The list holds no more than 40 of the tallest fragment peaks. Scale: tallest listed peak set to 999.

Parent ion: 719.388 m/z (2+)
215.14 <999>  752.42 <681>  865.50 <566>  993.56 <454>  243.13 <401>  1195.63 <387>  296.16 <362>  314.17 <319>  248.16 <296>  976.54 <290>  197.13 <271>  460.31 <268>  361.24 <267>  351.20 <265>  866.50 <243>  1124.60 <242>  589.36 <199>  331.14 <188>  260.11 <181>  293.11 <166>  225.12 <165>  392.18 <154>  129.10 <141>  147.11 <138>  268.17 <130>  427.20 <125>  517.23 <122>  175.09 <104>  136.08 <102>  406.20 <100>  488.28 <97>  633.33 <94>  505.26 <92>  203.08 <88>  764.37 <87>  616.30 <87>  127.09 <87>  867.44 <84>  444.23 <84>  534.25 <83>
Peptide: ELAMQIYEVLTK
Probability: 0.99
Mods: none
Chemical formula: C65H108N14O20S
Calculated mass: 1436.7585 Da
Matched intensity: 83%
Bonds covered: 10 of 11
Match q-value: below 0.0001
Observed mass: 1436.761 Da
Order not fixed by the main ion series: E1-L2
Labelled peaks: 147.11: y1, 248.16: y2, 361.24: y3, 460.31: y4, 589.36: y5, 752.42: y6, 865.50: y7, 993.56: y8, 1124.60: y9, 1195.63: y10, 243.13: b2, 314.17: b3, 129.10: y1-H2O, 976.54: y8-NH3, 488.28: y8-H2O²⁺, 225.12: b2-H2O, 296.16: b3-H2O, 427.20: b4-H2O, 215.14: a2, 175.09: int(AM-CO), 203.08: int(AM), 260.11: int(MQ), 293.11: int(YE), 331.14: int(AMQ), 392.18: int(YEV), 444.23: int(LAMQ), 505.26: int(IYEV), 534.25: int(QIYE), 136.08: immonium Y

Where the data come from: Derived from Saccharomyces cerevisiae. Sample conditions: method: Orbitrap Fusion Lumos, C-terminal FLAG tag dataset. The protease used was trypsin.